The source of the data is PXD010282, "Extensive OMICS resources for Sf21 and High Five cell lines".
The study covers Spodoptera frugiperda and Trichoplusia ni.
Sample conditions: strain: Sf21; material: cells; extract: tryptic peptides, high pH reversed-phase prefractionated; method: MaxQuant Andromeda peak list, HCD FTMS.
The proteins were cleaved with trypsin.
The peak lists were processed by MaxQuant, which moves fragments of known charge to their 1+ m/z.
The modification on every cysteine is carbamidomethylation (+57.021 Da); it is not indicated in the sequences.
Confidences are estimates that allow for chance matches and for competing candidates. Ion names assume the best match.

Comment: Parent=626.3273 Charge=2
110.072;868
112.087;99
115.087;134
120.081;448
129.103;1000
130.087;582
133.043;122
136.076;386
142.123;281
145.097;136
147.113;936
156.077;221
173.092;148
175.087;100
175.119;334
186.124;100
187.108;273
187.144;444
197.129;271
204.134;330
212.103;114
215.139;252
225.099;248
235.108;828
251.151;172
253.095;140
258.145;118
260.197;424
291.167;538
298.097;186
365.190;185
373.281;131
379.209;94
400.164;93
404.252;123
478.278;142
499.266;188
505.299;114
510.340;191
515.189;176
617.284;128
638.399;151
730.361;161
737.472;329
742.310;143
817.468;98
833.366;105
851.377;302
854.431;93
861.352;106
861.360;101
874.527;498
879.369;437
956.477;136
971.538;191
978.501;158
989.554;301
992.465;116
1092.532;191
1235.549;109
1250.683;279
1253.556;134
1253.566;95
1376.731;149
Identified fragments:
m/z 129.10: y1-H2O
m/z 147.11: y1
m/z 110.07: immonium H
m/z 235.11: a2
m/z 130.09: y1-NH3
m/z 874.53: y7
m/z 120.08: immonium F
m/z 879.37: b7
m/z 260.20: y2
m/z 737.47: y6
m/z 851.38: a7
m/z 989.55: y8
m/z 225.10: int(N(+0.98)H-CO)
m/z 510.34: y4
m/z 515.19: b4
m/z 251.15: int(HL)
m/z 638.40: y5
m/z 742.31: b6
m/z 478.28: int(VQHL)
m/z 253.10: int(N(+0.98)H)
m/z 373.28: y3
m/z 992.47: b8
m/z 861.36: b7-H2O
m/z 379.21: int(QHL)
m/z 400.16: int(FN(+0.98)H)
Top hit: DFN(+0.98)HVQHLLK (99%)
Molecular formula: C57H86N16O16 | Error: -0.6 ppm | Explained intensity: 55% | Cleavages seen: 8 of 9 | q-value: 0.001 | Neutral mass: 1250.640 Da | Order not fixed by the main ion series: D1-F2